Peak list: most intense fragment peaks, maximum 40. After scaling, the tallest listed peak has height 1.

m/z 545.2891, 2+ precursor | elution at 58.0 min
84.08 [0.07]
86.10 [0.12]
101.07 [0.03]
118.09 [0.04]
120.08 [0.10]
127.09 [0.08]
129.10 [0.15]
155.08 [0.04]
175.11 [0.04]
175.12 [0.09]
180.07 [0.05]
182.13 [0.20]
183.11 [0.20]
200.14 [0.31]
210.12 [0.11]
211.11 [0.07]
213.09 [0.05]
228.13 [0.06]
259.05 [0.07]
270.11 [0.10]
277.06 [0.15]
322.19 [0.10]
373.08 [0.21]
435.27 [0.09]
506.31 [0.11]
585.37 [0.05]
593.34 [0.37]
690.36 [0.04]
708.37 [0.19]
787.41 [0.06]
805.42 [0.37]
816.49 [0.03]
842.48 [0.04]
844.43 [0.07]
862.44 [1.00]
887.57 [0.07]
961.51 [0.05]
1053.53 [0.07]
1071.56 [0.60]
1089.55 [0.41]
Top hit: QVGPDSAIFR
Confidence: firm
Mass error: +2.0 ppm | Bond coverage: 9 of 9 | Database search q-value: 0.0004 | Organism: Homo sapiens | Neutral mass: 1088.564 Da
Peak assignments:
  175.12 y1
  322.19 y2
  435.27 y3
  506.31 y4
  593.34 y5
  708.37 y6
  805.42 y7
  862.44 y8
  961.51 y9
  228.13 b2
  690.36 y6-H2O
  787.41 y7-H2O
  844.43 y8-H2O
  210.12 b2-H2O
  211.11 b2-NH3
  101.07 a1
  200.14 a2
  127.09 internal GP-CO
  155.08 internal GP
  213.09 internal PD
  270.11 internal GPD
  86.10 L/I immonium
  120.08 F immonium

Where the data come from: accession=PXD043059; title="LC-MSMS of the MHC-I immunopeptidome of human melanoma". Sampled organism(s): Homo sapiens. Sample details: extract: MHC class I immunoprecipitated peptides. Digestion: none; peptides measured without protease treatment. Mass spectrometer used: orbitrap.